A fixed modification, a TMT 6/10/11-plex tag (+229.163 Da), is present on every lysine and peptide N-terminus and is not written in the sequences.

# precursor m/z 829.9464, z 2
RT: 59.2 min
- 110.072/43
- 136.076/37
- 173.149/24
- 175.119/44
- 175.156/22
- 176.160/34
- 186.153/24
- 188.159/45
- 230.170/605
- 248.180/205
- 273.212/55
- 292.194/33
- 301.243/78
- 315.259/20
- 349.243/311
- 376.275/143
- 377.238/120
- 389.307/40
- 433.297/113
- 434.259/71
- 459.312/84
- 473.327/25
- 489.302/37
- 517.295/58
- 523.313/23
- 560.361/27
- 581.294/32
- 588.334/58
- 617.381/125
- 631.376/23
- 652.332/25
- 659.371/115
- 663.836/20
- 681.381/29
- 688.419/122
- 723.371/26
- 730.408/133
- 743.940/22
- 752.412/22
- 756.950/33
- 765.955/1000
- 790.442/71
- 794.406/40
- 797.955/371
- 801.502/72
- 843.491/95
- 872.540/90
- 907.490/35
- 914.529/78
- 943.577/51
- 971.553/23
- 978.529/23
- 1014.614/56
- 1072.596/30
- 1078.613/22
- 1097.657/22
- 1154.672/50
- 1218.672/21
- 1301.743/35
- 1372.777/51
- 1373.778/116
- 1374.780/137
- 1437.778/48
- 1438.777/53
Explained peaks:
y(1)+ +K: 376.275
y(2)+ +M(ox): 523.313
y(4)+ +GT: 681.381
y(5)+ +A: 752.412
y(9)+: 1078.613
b(1)+ +F: 377.238
b(2)+ +G: 434.259
b(3)+ +M(ox): 581.294
b(4)+ +A: 652.332
b(5)+ +A: 723.371
b(6)+ +A: 794.406
b(7)+ +L: 907.490
b(8)+ +A: 978.529
y(2)-CH4SO+: 459.312
y(3)-CH4SO+: 560.361
y(4)-CH4SO+: 617.381
y(5)-CH4SO+: 688.419
y(6)-CH4SO+: 801.502
y(7)-CH4SO+: 872.540
y(8)-CH4SO+: 943.577
y(9)-CH4SO+: 1014.614
y(11)-CH4SO+: 1218.672
b(3)-CH4SO+: 517.295
b(4)-CH4SO+: 588.334
b(5)-CH4SO+: 659.371
b(6)-CH4SO+: 730.408
b(7)-CH4SO+: 843.491
b(8)-CH4SO+: 914.529
b(9)-CH4SO+: 971.553
b(10)-CH4SO+: 1072.596
a(1)+: 349.243
prec-CH4SO++: 797.955
tag ion: 230.170
Assignment: FGM(ox)AAALAGTM(ox)K
Assignment confidence: 0.99
Chemical formula: C67[13C]8H125N15[15N]2O20S2
Error: -9.3 ppm
Explained intensity: 55%
Cleavages seen: 10 of 11
From protein: Very long-chain specific acyl-CoA dehydrogenase, mitochondrial (ACADVL, A0A3Q2H2J1)
Residues: 342-353
Organism: Equus caballus

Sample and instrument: Taxonomy: Equus caballus. The sample: strain: Warmblood; material: gluteus medius muscle; mixed groups: myofibrillar myopathy and control horses in one TMT10 set; extract: RIPA buffer protein extract, tryptic peptides. The peptides come from proteins digested with trypsin. Which instrument? Q Exactive HF.